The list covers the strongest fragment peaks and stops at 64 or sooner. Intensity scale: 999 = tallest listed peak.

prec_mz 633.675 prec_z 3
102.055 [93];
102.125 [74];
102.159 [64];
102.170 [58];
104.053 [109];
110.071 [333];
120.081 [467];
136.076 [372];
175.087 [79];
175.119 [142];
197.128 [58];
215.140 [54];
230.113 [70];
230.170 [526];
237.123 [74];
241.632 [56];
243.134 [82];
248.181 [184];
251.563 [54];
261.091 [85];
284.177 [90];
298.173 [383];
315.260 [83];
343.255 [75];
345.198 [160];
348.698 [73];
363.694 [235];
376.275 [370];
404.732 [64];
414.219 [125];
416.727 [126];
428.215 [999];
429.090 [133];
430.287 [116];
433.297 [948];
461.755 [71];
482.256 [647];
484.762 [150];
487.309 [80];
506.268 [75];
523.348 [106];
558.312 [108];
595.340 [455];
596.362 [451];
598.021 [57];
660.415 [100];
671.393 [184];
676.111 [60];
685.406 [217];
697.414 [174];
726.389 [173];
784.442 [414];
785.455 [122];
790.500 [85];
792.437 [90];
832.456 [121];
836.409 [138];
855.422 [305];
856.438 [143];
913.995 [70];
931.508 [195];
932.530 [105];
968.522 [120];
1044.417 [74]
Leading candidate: (tmt)-DHIMEIFSTYGK(tmt) (0.99)
Mods: a TMT 6/10/11-plex tag on the N-terminus and a TMT 6/10/11-plex tag on K12; Molecular formula: C81[13C]8H137N17[15N]2O24S; Theoretical neutral mass: 1898.0014 Da; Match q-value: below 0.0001; Precursor neutral mass: 1898.003 Da
Interpreted peaks:
ion	m/z
immonium E	102.06
immonium M	104.05
immonium H	110.07
immonium F	120.08
immonium Y	136.08
int EI-CO	215.14
tag ion	230.17
b2++	241.63
int EI	243.13
int ME	261.09
b3++	298.17
b1+	345.20
b4++	363.69
y1+	376.28
b5++	428.22
y2+	433.30
b2+	482.26
b6++	484.76
b3+	595.34
y3+	596.36
y4+	697.41
y5+	784.44
b5+	855.42
y6+	931.51

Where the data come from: Sample from Rattus norvegicus. Sample conditions: strain: INS-1E; material: cell lysate; medium: Krebs-Ringer bicarbonate HEPES buffer; multiplexed conditions: high glucose 16.7 mM and low glucose 2.5 mM at 5, 30 and 60 min. The proteins were cleaved with trypsin. Acquisition was done on LTQ Orbitrap Elite.